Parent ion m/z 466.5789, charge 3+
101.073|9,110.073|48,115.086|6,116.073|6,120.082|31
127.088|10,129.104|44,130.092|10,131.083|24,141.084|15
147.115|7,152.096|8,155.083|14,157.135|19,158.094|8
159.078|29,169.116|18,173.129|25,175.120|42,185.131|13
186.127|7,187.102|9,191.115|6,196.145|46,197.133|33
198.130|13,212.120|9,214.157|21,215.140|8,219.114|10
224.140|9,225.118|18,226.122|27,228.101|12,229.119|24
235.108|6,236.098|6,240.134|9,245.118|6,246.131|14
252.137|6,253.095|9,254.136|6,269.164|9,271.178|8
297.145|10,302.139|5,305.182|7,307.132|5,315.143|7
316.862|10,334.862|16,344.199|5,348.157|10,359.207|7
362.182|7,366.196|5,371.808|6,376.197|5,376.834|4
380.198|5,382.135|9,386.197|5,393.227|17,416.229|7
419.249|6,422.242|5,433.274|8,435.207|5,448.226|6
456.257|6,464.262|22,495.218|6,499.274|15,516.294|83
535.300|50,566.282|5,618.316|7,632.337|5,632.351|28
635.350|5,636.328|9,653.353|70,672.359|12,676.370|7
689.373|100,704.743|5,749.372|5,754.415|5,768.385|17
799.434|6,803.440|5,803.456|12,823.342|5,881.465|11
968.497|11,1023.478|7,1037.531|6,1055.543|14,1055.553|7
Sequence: LASASSLDHPMLR
Reliability: firm
Elemental formula: C59H100N18O19S; Theoretical neutral mass: 1396.7133 Da; Precursor mass error: +1.1 ppm; Bonds covered: 10 of 12
Ion assignments: 175.120 -> y1 +R, 419.249 -> y3 +ML, 516.294 -> y4 +P, 653.353 -> y5 +H, 768.385 -> y6 +D, 881.465 -> y7 +L, 968.497 -> y8 +S, 1055.543 -> y9 +S, 376.197 -> y10+++ +A, 185.131 -> b2 +LA, 158.094 -> y1-NH3, 271.178 -> y2-NH3, 499.274 -> y4-NH3, 636.328 -> y5-NH3, 1037.531 -> y9-H2O, 157.135 -> a2, 110.073 -> imm H
Likely co-fragmented peptide: QLGPAAFAR (2+), giving 393.227 -> y3, 464.262 -> y4, 535.300 -> y5, 632.351 -> y6, 689.373 -> y7

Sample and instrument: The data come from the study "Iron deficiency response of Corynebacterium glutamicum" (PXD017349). Sample origin: Corynebacterium glutamicum ATCC 13032. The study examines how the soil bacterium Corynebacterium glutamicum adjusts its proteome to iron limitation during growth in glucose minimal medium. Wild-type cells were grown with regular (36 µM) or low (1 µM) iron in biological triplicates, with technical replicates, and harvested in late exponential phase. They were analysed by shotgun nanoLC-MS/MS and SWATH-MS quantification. Recorded for this sample: strain: ATCC 13032; genotype: wild type; material: cells; medium: glucose minimal medium; time: late exponential phase; treatment: regular iron; dose: 36 µM iron. Digest: trypsin. MS/MS acquired on TripleTOF 6600.